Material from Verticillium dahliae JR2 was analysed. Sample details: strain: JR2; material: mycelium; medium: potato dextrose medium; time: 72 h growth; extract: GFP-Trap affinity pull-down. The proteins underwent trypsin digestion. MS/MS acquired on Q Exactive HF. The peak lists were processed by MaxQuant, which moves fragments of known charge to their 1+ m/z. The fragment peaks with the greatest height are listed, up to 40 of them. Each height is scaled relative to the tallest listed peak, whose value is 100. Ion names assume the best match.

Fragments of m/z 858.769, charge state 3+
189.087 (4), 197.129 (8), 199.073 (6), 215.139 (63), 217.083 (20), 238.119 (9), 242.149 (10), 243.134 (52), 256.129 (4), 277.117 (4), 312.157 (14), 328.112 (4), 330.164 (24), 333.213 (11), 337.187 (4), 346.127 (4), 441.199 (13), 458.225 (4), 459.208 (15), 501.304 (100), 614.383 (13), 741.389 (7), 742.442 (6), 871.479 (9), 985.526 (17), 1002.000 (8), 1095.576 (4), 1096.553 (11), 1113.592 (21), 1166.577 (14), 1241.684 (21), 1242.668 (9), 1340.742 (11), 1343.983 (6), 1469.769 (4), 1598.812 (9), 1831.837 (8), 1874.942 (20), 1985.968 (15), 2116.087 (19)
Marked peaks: 333.213 y3 +SVK, 501.304 y5 +PA, 614.383 y6 +L, 742.442 y7 +Q, 871.479 y8 +E, 985.526 y9 +N, 1113.592 y10 +Q, 1241.684 y11 +K, 1340.742 y12 +V, 1469.769 y13 +E, 1598.812 y14 +E, 1874.942 y16 +FE, 1002.000 y17++ +Q, 2116.087 y18 +L, 1166.577 y20++ +SE, 243.134 b2 +LE, 330.164 b3 +S, 459.208 b4 +E, 242.149 y5-H2O++, 1095.576 y10-H2O, 1096.553 y10-NH3, 1985.968 y17-NH3, 312.157 b3-H2O, 441.199 b4-H2O, 215.139 a2, 189.087 int ES-CO, 217.083 int ES, 238.119 int PAS-H2O, 256.129 int PAS, 277.117 int FE, 458.225 int SELQ
Best hit: LESELQFEEEVKQNEQLPASVK
Chance of being right: 99%
Chemical formula: C112H180N28O41; Calculated monoisotopic mass: 2573.2861 Da; Backbone bonds with an ion: 16 of 21; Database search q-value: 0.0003; Source protein: Mitochondrial acidic protein MAM33 (BJF96_g5772, A0A2J8C1J4); Protein positions: 68-89; Taxon: Verticillium dahliae; Order taken from the database: L1-E2, F7-E8, P18-A19, S20-K22